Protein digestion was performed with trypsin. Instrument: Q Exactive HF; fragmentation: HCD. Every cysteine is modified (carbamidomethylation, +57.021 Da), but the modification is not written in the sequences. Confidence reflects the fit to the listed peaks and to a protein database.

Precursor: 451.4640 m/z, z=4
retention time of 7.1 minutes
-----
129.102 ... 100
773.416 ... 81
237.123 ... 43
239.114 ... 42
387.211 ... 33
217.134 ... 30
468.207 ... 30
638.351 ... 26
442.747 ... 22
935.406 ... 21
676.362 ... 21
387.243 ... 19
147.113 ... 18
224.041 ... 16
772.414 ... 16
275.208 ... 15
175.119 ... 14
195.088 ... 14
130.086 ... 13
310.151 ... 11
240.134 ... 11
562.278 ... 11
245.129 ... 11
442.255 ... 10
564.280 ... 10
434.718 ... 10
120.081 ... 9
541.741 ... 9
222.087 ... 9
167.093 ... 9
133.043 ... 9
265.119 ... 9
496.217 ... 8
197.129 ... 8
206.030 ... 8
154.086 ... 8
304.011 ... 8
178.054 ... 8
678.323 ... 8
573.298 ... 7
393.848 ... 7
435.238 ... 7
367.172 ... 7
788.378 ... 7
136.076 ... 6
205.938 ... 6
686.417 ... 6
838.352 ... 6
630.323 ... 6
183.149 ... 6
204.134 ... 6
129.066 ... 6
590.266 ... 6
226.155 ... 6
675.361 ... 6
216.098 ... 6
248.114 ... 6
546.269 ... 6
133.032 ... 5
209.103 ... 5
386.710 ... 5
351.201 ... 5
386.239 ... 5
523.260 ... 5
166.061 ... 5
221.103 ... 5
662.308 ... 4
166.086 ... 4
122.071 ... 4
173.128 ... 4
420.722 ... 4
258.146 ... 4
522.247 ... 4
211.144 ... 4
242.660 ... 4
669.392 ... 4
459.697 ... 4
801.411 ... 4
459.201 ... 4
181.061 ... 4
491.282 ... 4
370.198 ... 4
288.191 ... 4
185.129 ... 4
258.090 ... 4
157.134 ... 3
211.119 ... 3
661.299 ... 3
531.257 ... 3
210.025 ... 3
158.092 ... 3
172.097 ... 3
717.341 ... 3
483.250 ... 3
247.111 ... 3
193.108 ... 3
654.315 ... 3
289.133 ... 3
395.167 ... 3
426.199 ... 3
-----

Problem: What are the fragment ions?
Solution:
y1+: 147.113
y2+: 275.208
y3+: 435.238
y4+: 564.280
y5+: 678.323
y6+: 838.352
y7+: 935.406
y7++: 468.207
y8++: 541.741
y9++: 590.266
y9+++: 393.848
y10++: 654.315
y13+++: 522.247
y14++++: 426.199
b2+: 239.114
b3+: 310.151
b4+: 367.172
b5+: 496.217
b8++: 434.718
b9++: 483.250
y1-H2O+: 129.102
y1-NH3+: 130.086
y4-H2O+: 546.269
y5-NH3+: 661.299
y7-H2O++: 459.201
y7-NH3++: 459.697
b2-H2O+: 221.103
a2+: 211.119
int(HAGE): 395.167
immonium F: 120.081
immonium C(cam): 133.043

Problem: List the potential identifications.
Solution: THAGEKPFPCNECKK
Certainty: 0.99